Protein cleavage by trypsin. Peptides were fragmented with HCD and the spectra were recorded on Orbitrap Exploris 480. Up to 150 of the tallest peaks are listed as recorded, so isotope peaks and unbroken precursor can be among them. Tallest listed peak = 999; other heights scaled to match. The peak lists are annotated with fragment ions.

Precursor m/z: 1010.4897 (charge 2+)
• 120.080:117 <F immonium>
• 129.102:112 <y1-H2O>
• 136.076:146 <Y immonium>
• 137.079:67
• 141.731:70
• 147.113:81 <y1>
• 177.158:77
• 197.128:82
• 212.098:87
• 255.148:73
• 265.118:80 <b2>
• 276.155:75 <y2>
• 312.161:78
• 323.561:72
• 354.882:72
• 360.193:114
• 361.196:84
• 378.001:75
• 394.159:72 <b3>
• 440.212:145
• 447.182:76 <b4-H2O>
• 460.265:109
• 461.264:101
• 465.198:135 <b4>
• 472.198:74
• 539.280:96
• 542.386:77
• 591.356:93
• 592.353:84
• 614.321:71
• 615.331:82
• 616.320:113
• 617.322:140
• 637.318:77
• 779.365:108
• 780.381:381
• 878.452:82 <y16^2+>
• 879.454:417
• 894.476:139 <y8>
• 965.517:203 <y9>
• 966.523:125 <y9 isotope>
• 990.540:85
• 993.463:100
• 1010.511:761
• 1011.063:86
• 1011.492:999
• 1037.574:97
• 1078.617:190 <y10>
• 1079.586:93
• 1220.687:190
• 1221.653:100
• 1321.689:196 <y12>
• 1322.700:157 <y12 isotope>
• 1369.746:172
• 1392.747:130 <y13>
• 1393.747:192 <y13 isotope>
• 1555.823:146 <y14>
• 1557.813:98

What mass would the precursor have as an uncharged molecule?
2018.965 Da, found by subtracting 1.00728 from the m/z and multiplying the difference by 2.

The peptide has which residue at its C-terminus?
Lysine (K).

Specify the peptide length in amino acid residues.
18 residues in total.

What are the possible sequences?
YTEAYANEIASFISAIEK (90%)

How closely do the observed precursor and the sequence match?
Since the calculated m/z is 1010.4991, the error works out to -9.3 ppm.

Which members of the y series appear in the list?
y1, y2, y8, y9, y10, y12, y13, y14 and y16.